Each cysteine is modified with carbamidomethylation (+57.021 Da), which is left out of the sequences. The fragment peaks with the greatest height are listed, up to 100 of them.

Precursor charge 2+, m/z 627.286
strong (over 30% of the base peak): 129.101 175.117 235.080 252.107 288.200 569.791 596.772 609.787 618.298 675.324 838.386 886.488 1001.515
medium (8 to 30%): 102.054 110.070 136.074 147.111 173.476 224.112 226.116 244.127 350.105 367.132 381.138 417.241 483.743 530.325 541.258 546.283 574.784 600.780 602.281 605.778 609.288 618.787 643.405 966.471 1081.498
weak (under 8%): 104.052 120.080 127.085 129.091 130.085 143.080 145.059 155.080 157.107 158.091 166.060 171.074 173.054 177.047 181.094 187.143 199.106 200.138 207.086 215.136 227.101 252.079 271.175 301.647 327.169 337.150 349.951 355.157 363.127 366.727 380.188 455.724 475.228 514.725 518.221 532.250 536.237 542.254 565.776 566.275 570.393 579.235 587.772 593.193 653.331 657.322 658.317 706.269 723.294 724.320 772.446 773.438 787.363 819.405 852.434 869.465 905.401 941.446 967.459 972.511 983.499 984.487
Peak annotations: 102.054 = imm(E), 136.074 = imm(Y), 145.059 = a1, 157.107 = y1-H2O, 158.091 = y1-NH3, 173.054 = b1, 175.117 = y1, 271.175 = y2-NH3, 288.200 = y2, 417.241 = y3, 475.228 = y7-NH3²⁺, 483.743 = y7²⁺, 532.250 = y8-H2O²⁺, 541.258 = y8²⁺, 546.283 = y4, 579.235 = b4, 675.324 = y5, 838.386 = y6, 966.471 = y7, 1081.498 = y8
Rank 1: [Carbamyl]-EDKYEEEIR
Conf.: 90%
Monoisotopic mass: 1252.5572 Da
Intensity explained: 33%
Cleavages seen: 8 of 8
Stretches of unproven order: none

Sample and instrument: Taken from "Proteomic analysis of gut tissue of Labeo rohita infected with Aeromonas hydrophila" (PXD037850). Source organism: Labeo rohita. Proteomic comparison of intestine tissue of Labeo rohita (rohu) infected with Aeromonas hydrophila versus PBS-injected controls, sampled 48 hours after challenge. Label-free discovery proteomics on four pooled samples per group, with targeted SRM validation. Recorded for this sample: material: intestine tissue; treatment: vehicle (PBS injection); time: 48 hours post infection. The enzyme used for digestion was trypsin. Fragmentation was carried out by HCD, with Orbitrap Fusion as the instrument.